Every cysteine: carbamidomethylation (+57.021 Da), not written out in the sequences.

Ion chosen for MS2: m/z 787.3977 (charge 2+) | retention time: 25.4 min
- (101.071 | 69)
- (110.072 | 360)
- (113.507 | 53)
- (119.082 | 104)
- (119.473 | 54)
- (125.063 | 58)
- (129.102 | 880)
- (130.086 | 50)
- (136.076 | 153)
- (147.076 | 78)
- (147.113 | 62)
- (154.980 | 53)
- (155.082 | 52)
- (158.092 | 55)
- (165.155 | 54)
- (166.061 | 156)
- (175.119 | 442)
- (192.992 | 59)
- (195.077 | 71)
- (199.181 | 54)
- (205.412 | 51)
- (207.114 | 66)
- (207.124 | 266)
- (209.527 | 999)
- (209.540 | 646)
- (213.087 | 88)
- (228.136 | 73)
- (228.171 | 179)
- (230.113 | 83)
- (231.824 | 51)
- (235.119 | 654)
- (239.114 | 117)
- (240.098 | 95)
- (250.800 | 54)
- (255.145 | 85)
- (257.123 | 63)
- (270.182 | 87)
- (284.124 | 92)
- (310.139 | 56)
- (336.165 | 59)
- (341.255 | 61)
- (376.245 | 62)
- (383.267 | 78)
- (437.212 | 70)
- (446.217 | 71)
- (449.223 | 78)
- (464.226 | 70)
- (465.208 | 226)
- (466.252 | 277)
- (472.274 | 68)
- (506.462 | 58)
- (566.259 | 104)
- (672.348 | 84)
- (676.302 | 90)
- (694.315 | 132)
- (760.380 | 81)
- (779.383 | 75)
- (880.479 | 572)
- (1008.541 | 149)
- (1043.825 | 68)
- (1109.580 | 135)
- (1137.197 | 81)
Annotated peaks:
- 101.071: Q immonium
- 110.072: H immonium
- 158.092: y1-NH3
- 175.119: y1
- 213.087: b2-H2O
- 310.139: b3-H2O
- 336.165: int(TPH)
- 437.212: a4
- 449.223: y4-NH3
- 464.226: int(PHTQ)
- 465.208: b4
- 466.252: y4
- 566.259: b5
- 672.348: y12++
- 676.302: b6-H2O
- 694.315: b6
- 880.479: y8
- 1008.541: y9
- 1109.580: y10
Candidate peptides:
* (ac)-STPHTQPAFVPGHR [probable]
Elemental formula: C70H104N22O20 | Theoretical neutral mass: 1572.7797 Da | Share of listed intensity explained: 33% | Measured neutral mass: 1572.781 Da | Residues whose order the peaks leave open: S1-T2, P3-H4, P7-V10, P11-H13

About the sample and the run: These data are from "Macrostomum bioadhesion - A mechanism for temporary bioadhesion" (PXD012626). Species sampled: Macrostomum lignano. The protein sample was treated with trypsin for digestion. Acquired on Q Exactive with HCD.